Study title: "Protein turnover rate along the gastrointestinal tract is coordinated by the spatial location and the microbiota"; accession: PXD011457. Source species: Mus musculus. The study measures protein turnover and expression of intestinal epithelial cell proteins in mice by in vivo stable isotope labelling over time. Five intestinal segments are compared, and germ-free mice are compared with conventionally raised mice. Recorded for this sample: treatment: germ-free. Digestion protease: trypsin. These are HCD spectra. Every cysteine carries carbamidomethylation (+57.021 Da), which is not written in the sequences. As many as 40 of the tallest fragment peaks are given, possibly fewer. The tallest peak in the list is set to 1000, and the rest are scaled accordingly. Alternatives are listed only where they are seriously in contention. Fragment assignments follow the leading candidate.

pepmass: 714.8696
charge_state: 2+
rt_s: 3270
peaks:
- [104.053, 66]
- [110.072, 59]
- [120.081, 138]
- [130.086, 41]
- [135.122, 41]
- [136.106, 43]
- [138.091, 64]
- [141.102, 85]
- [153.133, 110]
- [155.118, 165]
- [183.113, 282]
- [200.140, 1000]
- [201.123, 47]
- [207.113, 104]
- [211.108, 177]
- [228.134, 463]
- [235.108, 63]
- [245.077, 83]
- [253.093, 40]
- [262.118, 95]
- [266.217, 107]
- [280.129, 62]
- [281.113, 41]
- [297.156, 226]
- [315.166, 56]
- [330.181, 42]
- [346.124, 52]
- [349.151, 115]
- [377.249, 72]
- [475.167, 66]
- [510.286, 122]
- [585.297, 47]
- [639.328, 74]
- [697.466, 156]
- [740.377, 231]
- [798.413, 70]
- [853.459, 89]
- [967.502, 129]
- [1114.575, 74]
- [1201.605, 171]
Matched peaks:
| m/z | ion |
|---|---|
| 153.133 | y1 |
| 266.217 | y2 |
| 510.286 | y4 |
| 639.328 | y5 |
| 740.377 | y6 |
| 853.459 | y7 |
| 967.502 | y8 |
| 1114.575 | y9 |
| 1201.605 | y10 |
| 228.134 | b2 |
| 315.166 | b3 |
| 135.122 | y1-H2O |
| 136.106 | y1-NH3 |
| 377.249 | y3-H2O |
| 211.108 | b2-NH3 |
| 297.156 | b3-H2O |
| 200.140 | a2 |
| 183.113 | internal LS-H2O |
| 201.123 | internal LS |
| 207.113 | internal SF-CO |
| 235.108 | internal SF |
| 245.077 | internal ED |
| 262.118 | internal FN |
| 346.124 | internal TED |
| 349.151 | internal SFN |
| 475.167 | internal TEDE |
| 120.081 | imm F |
Peptide: NLSFNITEDELK[+6.0201]
Posterior probability: 0.99
Mods: a heavy SILAC label on K12
Theoretical neutral mass: 1427.7240 Da
Precursor mass error: +0.5 ppm
Explained intensity: 82%
Source protein: Nucleolin (Ncl, P09405)
Taxon: Mus musculus
Observed mass: 1427.725 Da